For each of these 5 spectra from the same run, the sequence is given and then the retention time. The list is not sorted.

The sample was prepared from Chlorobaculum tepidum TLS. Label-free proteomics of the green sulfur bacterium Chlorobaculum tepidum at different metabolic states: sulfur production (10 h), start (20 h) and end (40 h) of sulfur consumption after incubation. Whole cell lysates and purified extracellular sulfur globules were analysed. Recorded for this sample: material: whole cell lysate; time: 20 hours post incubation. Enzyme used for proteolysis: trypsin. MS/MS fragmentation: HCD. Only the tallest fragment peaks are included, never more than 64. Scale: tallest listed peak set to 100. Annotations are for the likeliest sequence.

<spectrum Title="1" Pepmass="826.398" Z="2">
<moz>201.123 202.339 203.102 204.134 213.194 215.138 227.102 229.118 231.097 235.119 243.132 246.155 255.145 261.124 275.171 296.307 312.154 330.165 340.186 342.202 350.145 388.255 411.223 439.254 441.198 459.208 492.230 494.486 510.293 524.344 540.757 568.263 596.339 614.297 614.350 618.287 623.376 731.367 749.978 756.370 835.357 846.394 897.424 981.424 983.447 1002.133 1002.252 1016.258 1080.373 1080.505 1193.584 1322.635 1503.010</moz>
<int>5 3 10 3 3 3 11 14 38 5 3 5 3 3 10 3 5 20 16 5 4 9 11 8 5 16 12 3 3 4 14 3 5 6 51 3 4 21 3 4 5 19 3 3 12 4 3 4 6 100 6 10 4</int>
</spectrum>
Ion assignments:
246.16 y2
618.29 y5
731.37 y6
846.39 y7
983.45 y8
492.23 y8²⁺
1080.51 y9
540.76 y9²⁺
1193.58 y10
1322.64 y11
231.10 b2
330.17 b3
459.21 b4
312.15 b3-H2O
441.20 b4-H2O
203.10 a2
201.12 internal-EV-CO
215.14 internal-EI-CO
229.12 internal-EV
235.12 internal-PH
243.13 internal-EI
340.19 internal-EIP
342.20 internal-VEI
350.15 internal-PHD
439.25 internal-VEIP
Possible identities:
- TEVEIPHDLENEAR | near certain, 99%
RT: 120.4 min

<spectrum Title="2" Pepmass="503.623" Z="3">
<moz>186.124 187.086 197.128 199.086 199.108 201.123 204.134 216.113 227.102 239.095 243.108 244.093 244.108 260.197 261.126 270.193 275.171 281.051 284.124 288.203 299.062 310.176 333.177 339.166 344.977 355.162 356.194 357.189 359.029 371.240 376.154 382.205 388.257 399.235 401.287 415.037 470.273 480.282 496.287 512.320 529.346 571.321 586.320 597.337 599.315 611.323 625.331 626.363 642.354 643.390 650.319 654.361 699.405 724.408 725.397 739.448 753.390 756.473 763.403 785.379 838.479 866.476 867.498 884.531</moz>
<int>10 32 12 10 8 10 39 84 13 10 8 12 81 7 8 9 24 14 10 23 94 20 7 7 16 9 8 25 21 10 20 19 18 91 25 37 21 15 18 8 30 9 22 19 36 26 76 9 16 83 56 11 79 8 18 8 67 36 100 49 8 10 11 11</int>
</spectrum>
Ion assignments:
288.20 y2
401.29 y3
529.35 y4
643.39 y5
756.47 y6
884.53 y7
270.19 b2
399.24 b3
496.29 b4
625.33 b5
753.39 b6
866.48 b7
512.32 y4-NH3
626.36 y5-NH3
739.45 y6-NH3
867.50 y7-NH3
382.21 b3-NH3
371.24 a3
597.34 a5
725.40 a6
838.48 a7
355.16 internal-PEQ
356.19 internal-QLN
Possible identities:
- RIEPEQLNQLLR | near certain, 99%
RT: 124.1 min

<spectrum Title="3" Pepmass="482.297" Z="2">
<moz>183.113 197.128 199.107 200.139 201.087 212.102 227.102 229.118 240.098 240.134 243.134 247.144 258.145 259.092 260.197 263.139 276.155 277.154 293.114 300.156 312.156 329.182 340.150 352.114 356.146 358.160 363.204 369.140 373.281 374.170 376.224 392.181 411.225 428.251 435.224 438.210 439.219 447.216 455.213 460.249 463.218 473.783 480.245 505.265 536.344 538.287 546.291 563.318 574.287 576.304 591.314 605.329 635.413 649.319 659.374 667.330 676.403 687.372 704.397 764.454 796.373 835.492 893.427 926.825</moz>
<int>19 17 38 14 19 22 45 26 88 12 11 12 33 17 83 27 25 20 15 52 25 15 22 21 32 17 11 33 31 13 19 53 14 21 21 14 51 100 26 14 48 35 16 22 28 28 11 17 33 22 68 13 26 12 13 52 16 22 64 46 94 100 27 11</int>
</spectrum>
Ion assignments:
260.20 y2
373.28 y3
536.34 y4
635.41 y5
764.45 y6
835.49 y7
200.14 b2
329.18 b3
428.25 b4
591.31 b5
704.40 b6
183.11 b2-NH3
312.16 b3-NH3
411.23 b4-NH3
574.29 b5-NH3
687.37 b6-NH3
563.32 a5
676.40 a6
473.78 parent-NH3²⁺
300.16 internal-AEV
374.17 internal-EVY-H2O
376.22 internal-VYI
392.18 internal-EVY
463.22 internal-AEVY
505.27 internal-EVYI
Possible identities:
- KAEVYILK | near certain, 99%
RT: 108.4 min

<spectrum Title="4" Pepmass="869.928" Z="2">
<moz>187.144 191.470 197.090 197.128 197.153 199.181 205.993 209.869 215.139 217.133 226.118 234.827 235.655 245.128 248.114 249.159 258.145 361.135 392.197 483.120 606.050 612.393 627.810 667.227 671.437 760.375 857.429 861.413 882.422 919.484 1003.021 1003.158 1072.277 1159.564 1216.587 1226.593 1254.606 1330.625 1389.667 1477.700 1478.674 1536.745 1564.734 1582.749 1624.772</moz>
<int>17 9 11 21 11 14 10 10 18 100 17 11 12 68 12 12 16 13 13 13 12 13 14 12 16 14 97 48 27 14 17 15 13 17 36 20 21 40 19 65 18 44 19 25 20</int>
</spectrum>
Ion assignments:
760.38 y5
857.43 y6
245.13 b2
392.20 b3
882.42 b7
1254.61 b10
627.81 b10²⁺
1564.73 b12
1159.56 y8-NH3
1216.59 y9-NH3
1330.63 y10-NH3
1477.70 y11-NH3
1624.77 y12-NH3
217.13 a2
1536.75 a12
861.41 parent-NH3²⁺
226.12 internal-PQ
Possible identities:
- PFFNGYRPQFYFR | near certain, 99%
RT: 150.2 min

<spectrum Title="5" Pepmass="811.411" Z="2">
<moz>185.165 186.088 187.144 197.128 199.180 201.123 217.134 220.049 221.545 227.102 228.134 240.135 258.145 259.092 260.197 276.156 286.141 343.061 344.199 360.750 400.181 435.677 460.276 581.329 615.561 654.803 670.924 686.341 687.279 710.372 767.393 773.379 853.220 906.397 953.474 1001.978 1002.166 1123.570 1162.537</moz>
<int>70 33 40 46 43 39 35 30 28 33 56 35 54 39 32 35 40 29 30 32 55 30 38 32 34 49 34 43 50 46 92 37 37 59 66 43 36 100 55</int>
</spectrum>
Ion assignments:
276.16 y2
460.28 y4
710.37 y6
767.39 y7
953.47 y8
1123.57 y10
286.14 b3
400.18 b4
258.15 a3
Possible identities:
- N(+0.98)GLNVGLWGSYAIEK | near certain, 98%
RT: 148.0 min